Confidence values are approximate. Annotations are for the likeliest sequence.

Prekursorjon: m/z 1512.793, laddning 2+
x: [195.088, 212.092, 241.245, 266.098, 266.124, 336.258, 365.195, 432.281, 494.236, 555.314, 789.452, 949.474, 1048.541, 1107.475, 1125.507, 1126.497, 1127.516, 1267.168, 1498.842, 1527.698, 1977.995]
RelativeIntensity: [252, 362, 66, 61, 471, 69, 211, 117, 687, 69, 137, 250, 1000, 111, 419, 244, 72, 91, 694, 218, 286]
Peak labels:
- 195.088: b2
- 266.124: b3
- 365.195: b4
- 432.281: y4
- 494.236: b5
- 555.314: int PSASLV
- 789.452: y8
- 949.474: b10
- 1048.541: b11
- 1498.842: y14
Ranked matches:
* GHAVEPSASLVPHEDPSLLWINSGVATLK 0.90
Formula: C136H214N36O42 | Intensity explained: 66% | Bonds covered: 9 of 28 | Neutral mass: 3023.571 Da

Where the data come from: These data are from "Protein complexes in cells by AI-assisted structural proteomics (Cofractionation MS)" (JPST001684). The sample originates from Bacillus subtilis subsp. subtilis str. 168. Recorded for this sample: strain: 168. Proteins were cut into peptides with trypsin. These spectra were measured on Q Exactive.